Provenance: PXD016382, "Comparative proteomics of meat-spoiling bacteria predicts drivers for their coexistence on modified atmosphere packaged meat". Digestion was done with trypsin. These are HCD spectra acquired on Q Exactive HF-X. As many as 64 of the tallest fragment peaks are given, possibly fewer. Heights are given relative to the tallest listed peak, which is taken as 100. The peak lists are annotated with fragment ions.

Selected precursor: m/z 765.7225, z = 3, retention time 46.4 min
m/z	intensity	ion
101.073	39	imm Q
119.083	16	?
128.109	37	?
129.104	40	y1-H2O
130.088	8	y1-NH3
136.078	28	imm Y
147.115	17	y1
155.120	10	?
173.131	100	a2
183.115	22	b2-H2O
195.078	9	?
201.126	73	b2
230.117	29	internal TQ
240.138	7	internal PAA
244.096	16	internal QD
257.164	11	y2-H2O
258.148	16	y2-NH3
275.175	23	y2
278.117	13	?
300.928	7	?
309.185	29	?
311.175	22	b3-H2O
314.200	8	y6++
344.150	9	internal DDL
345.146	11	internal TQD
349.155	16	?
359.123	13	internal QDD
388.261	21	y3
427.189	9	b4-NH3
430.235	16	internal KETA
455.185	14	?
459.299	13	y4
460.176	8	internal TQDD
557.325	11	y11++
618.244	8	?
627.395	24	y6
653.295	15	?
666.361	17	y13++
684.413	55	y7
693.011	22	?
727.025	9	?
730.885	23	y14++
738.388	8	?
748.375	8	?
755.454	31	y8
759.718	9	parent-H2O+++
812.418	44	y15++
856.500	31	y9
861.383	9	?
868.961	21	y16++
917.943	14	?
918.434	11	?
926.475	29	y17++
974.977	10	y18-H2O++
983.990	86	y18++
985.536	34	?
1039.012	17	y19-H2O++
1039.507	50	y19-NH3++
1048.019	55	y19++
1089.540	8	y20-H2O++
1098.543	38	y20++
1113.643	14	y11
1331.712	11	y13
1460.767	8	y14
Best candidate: VTQDDLYESMKETAGPAALQK
Match probability: 0.99
Precursor mass error: +15.5 ppm
Bonds covered: 17 of 20
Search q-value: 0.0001
Species: Carnobacterium divergens
Observed mass: 2294.146 Da